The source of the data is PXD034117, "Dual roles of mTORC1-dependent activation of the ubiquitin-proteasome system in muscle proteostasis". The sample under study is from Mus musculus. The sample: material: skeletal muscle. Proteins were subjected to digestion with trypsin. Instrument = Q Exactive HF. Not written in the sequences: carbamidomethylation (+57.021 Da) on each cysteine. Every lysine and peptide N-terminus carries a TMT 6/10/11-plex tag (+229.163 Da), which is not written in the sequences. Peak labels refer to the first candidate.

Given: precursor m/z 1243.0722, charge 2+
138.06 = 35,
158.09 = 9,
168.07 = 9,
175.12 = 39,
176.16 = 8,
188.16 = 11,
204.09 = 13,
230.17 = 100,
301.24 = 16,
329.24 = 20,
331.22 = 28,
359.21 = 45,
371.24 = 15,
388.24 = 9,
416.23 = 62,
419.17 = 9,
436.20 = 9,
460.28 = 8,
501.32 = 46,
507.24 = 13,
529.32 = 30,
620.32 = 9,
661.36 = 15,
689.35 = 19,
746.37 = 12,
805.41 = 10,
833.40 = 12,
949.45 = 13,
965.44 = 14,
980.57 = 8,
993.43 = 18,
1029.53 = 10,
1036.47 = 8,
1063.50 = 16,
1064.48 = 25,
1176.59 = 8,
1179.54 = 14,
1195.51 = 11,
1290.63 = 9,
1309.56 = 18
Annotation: 158.09: y1-NH3, 175.12: y1, 230.17: whole tag, 331.22: a1, 359.21: b1, 388.24: a2, 416.23: b2, 419.17: y3-NH3, 436.20: y3, 501.32: a3, 507.24: y4, 529.32: b3, 620.32: y5, 661.36: a4, 689.35: b4, 746.37: b5, 805.41: a6, 833.40: b6, 949.45: y9, 965.44: a7, 993.43: b7, 1036.47: a8, 1063.50: y10, 1064.48: b8, 1176.59: y11, 1195.51: b9, 1290.63: y12, 1309.56: b10
Peptide candidates: {"EGICGSCAMNINGGNTLACTR": 0.99}
Formula: C94[13C]4H166N31[15N]O35S4; Theoretical neutral mass: 2484.1181 Da; Error: +4.7 ppm; Intensity explained: 79%; Bond coverage: 16 of 20; Source protein: Succinate dehydrogenase [ubiquinone] iron-sulfur subunit, mitochondrial (Sdhb, Q9CQA3); Position in protein: 97-117; Species: Mus musculus; Precursor neutral mass: 2484.130 Da; Order not fixed by the main ion series: G13-T16, C19-T20